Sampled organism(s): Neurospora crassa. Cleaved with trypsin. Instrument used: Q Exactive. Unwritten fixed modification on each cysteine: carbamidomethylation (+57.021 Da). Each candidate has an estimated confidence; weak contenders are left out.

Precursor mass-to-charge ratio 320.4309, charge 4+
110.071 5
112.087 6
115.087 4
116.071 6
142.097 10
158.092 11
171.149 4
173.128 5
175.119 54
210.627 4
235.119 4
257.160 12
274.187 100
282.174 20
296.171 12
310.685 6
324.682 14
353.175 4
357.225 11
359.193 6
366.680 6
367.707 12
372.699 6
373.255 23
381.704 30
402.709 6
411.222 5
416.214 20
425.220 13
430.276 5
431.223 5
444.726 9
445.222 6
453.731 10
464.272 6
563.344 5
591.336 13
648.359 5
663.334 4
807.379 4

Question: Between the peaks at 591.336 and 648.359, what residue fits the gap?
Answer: Here the gap is 57.023, a match for glycine (G) with its residue mass of 57.021.

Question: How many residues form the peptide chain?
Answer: It has 12 residues.

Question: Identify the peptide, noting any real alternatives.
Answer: VTRPHGNSGVVR
Assignment confidence: very high, 99%
Alternative assignments: n/a

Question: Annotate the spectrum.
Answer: 110.071 -> H immonium, 112.087 -> R-NH3 immonium, 158.092 -> y1-NH3, 173.128 -> a2, 175.119 -> y1, 235.119 -> internal PH, 257.160 -> y2-NH3, 274.187 -> y2, 296.171 -> b5++, 324.682 -> b6++, 357.225 -> b3, 372.699 -> b7-H2O++, 373.255 -> y3, 381.704 -> b7++, 416.214 -> b8-H2O++, 425.220 -> b8++, 430.276 -> y4, 444.726 -> b9-H2O++, 445.222 -> b9-NH3++, 453.731 -> b9++, 563.344 -> a5, 591.336 -> b5, 648.359 -> b6

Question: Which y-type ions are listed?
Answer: y1, y2, y3 and y4.

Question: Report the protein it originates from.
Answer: 60S ribosomal protein L33 (NCU09109, Q7S156), residues 73 to 84.